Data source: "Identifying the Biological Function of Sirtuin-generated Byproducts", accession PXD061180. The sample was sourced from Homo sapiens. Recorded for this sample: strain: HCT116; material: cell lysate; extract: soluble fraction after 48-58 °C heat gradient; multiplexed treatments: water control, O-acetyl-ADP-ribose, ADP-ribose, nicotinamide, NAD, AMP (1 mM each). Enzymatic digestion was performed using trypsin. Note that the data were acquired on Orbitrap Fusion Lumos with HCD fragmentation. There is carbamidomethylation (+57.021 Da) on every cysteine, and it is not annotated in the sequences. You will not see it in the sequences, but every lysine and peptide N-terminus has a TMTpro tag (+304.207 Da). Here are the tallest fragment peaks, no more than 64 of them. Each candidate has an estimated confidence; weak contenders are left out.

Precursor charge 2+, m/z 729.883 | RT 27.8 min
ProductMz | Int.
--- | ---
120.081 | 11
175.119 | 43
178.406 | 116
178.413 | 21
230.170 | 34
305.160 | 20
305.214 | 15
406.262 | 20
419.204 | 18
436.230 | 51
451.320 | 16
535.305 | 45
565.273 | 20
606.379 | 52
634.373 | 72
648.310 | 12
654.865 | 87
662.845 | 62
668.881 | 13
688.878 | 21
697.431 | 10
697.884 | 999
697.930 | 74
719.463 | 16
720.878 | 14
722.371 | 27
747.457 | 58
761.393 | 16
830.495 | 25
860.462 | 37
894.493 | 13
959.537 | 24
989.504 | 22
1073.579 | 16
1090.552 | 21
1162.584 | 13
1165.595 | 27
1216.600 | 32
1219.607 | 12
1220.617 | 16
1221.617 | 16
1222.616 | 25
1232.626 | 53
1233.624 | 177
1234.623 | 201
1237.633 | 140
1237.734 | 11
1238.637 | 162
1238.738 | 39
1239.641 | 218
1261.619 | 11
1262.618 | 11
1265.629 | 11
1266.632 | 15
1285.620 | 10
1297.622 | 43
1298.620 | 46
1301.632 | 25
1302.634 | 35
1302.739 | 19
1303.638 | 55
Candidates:
#1 TEVLM[Oxidation]ENFR, fairly confident, 90%
Modifications: oxidation on M5; Elemental formula: C57[13C]7H104N14[15N]2O20S; Calculated mass: 1457.7509 Da; Share of listed intensity explained: 46%; Backbone bonds with an ion: 7 of 8; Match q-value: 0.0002; From protein: RuvB-like 1 (RUVBL1, Q9Y265); Protein's organism: Homo sapiens; Neutral mass: 1457.751 Da; Order not shown by the fragments: N7-F8
What each peak is:
- imm. F, 120.081
- y1, 175.119
- y2-NH3, 305.160
- tag ion, 305.214
- b1, 406.262
- y3-NH3, 419.204
- y3, 436.230
- b2, 535.305
- y4, 565.273
- a3, 606.379
- b3, 634.373
- y5-CH4SO, 648.310
- precursor-CH4SO++, 697.884
- a4, 719.463
- precursor-H2O++, 720.878
- b4, 747.457
- y6-CH4SO, 761.393
- b5-CH4SO, 830.495
- y7-CH4SO, 860.462
- b5, 894.493
- b6-CH4SO, 959.537
- y8-CH4SO, 989.504
- b7-CH4SO, 1073.579
- b8-H2O, 1266.632